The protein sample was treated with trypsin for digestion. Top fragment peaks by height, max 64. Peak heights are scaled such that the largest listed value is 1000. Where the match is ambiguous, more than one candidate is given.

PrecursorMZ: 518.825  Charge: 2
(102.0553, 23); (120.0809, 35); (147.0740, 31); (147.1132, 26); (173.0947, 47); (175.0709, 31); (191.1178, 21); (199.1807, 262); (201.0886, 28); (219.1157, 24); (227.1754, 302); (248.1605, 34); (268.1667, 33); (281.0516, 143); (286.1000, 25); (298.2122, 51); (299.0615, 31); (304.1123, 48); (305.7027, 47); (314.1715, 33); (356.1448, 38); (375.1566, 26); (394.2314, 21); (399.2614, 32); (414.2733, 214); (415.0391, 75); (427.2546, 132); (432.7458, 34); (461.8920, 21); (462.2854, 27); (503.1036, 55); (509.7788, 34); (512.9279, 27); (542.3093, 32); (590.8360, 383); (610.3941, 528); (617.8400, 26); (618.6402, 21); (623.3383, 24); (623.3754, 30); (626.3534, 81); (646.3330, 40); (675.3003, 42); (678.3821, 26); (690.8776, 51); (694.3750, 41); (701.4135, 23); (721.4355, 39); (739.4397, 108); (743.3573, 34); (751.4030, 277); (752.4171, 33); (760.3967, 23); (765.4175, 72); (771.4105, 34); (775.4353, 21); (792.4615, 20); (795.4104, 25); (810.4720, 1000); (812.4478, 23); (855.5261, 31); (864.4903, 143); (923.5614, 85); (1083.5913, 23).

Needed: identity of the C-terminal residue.
Lysine, K.

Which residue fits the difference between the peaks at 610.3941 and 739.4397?
The gap comes to 129.0456. The residue that fits is glutamate (E), residue mass 129.0426.

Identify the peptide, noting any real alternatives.
#1 LLAEPVPGIK (prob. 99%)

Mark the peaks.
y8+ at 810.4720, y6+ at 610.3941, b2+ at 227.1754, a2+ at 199.1807, y4+ at 414.2733, b4+ at 427.2546, y7+ at 739.4397, y9+ at 923.5614, b3+ at 298.2122, y6++ at 305.7027, y7-H2O+ at 721.4355, internal PGI at 268.1667, internal LAE at 314.1715, a4+ at 399.2614, b6+ at 623.3754, internal AE at 201.0886, y9++ at 462.2854, y1+ at 147.1132, immonium E at 102.0553, y8-H2O+ at 792.4615

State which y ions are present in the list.
y1, y4, y6, y7, y8 and y9.

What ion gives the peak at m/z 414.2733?
mz=414.2733; ion=y4+; description=the last 4 residues (PGIK), charge 1+

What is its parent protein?
Ubiquitin-conjugating enzyme E2 N (UBE2N, P61088), residues 15 to 24; number of other genes with the same peptide: 1.